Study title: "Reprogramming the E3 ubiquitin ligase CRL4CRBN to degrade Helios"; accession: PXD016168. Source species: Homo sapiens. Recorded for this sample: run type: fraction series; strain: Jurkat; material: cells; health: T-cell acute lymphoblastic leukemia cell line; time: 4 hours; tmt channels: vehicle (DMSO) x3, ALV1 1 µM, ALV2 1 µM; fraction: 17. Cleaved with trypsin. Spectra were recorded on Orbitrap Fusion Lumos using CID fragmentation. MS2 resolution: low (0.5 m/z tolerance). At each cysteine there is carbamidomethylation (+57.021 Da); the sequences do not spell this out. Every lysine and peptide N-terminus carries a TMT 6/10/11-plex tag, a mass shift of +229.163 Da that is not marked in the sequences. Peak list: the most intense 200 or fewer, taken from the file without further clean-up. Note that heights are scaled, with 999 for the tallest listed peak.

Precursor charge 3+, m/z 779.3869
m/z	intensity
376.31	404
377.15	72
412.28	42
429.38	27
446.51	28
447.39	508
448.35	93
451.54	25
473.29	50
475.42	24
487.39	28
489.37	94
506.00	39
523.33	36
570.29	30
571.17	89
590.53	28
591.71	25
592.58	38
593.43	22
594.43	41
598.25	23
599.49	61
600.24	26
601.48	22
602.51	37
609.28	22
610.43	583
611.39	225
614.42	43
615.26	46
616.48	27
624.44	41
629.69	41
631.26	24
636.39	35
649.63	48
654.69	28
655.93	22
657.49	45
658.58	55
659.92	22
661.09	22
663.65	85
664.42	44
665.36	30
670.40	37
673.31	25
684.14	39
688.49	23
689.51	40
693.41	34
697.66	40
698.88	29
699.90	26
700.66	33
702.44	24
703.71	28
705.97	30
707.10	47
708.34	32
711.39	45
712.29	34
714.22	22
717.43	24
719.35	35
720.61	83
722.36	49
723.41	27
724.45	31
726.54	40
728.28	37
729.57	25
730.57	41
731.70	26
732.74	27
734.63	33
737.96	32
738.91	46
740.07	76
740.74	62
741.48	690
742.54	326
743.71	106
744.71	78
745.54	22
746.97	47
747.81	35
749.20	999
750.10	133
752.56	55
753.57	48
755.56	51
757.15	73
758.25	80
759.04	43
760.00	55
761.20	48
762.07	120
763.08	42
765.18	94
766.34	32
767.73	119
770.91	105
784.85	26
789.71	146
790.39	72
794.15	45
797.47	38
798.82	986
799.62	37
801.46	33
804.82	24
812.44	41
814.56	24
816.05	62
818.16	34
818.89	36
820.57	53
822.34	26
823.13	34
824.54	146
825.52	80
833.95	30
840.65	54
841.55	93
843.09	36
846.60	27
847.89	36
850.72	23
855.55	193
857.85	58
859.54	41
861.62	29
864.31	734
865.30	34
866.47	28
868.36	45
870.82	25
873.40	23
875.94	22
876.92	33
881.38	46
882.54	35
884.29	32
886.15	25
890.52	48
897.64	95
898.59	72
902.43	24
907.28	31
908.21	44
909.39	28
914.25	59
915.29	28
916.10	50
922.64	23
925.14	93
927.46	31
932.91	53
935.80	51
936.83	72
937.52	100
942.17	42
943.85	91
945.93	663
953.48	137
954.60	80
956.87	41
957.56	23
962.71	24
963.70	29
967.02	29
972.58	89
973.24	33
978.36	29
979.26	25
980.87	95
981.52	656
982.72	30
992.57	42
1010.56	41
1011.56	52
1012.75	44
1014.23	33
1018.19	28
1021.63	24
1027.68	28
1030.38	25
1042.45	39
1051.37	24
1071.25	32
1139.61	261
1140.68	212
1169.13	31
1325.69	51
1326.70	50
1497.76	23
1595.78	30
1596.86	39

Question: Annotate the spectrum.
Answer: 749.20 -> b11 2+ | 798.82 -> b12 2+ | 864.31 -> b13 2+ | 741.48 -> y4 | 610.43 -> y3 | 447.39 -> y2 | 376.31 -> y1 | 742.54 -> y4 13C | 1139.61 -> b8 | 611.39 -> y3 13C | 1140.68 -> b8 13C | 789.71 -> b12-H2O 2+ | 824.54 -> b5 | 953.48 -> b6 | 980.87 -> b15 2+ | 897.64 -> y6 | 448.35 -> y2 13C | 663.65 -> b9 2+ | 720.61 -> b10 2+ | 825.52 -> b5 13C | 954.60 -> b6 13C | 377.15 -> y1 13C | 1011.56 -> y7 | 1325.69 -> b9 | 624.44 -> b3 | 1595.78 -> b12

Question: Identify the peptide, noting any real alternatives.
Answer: SFCSIEGEWNGVMYAK [very strong, 99%]

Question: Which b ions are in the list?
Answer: b3, b5, b6, b8, b9, b10, b11, b12, b13 and b15.

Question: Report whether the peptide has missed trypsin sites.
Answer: Missed cleavages: none.